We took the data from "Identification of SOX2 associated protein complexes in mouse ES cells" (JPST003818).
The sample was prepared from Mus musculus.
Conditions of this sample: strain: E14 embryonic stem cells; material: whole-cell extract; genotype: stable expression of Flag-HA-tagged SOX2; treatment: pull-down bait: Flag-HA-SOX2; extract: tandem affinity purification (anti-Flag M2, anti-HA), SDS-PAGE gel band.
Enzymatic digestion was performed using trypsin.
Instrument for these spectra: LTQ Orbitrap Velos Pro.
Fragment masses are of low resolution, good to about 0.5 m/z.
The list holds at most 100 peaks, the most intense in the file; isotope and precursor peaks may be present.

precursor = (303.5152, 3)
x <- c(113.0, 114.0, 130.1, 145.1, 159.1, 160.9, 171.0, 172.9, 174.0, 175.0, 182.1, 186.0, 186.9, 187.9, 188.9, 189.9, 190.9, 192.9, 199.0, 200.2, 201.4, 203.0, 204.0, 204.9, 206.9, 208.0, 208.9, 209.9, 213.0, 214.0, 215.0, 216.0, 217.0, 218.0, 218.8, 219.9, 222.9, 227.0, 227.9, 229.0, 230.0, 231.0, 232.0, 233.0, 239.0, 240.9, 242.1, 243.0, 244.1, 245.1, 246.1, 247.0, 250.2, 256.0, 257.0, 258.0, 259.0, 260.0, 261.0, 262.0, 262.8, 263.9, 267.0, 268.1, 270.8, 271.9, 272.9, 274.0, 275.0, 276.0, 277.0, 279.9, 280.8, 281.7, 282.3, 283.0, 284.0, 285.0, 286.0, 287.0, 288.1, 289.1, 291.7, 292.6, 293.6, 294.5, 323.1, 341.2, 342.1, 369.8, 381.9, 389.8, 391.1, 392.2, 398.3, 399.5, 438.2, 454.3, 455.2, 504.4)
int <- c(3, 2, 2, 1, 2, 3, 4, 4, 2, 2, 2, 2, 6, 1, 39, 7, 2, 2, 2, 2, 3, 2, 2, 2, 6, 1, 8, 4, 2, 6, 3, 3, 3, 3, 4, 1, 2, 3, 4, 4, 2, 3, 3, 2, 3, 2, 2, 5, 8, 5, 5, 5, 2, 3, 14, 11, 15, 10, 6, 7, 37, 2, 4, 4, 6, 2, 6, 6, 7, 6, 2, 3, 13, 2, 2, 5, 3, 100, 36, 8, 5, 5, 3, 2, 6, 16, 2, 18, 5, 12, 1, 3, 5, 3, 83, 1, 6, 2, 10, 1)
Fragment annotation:
285.0: b6++
341.2: y3+
369.8: y7++
398.3: y8++
455.2: b5+
Matches:
1. LGGNLIGHK (prob. 0.99)
Modifications: none
Elemental formula: C40H69N13O11
Calculated mass: 907.5240 Da
Matched intensity: 31%
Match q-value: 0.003
Protein match: Zinc finger and BTB domain-containing protein 43 (Zbtb43, Q9DAI4)
Neutral mass: 907.524 Da